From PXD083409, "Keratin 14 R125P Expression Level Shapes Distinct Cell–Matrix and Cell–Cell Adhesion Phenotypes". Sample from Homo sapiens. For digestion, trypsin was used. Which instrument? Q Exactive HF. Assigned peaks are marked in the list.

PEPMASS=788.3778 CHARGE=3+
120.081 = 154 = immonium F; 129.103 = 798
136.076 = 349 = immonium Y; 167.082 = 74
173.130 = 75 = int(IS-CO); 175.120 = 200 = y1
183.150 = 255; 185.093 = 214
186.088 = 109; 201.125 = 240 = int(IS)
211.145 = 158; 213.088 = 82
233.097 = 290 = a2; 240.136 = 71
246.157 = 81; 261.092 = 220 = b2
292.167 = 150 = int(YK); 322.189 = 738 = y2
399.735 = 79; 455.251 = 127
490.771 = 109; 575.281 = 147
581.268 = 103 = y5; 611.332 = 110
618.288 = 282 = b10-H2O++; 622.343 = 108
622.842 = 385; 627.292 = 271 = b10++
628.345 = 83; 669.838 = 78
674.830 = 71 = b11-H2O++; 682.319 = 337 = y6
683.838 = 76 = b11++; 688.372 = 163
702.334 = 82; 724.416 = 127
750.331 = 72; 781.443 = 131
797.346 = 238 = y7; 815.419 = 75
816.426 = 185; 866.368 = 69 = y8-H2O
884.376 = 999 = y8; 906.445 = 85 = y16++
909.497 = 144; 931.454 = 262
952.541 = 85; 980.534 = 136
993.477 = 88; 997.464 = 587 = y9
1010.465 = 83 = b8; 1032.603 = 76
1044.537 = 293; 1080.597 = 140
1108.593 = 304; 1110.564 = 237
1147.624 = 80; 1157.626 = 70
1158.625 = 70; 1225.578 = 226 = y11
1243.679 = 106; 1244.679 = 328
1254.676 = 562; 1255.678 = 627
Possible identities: {"EMYKTDLEKDIISDTSGDFR": "almost certain, 99%"}
Mods: none
Elemental formula: C101H159N25O38S
Calculated mass: 2362.0999 Da
Precursor mass error: +5.0 ppm
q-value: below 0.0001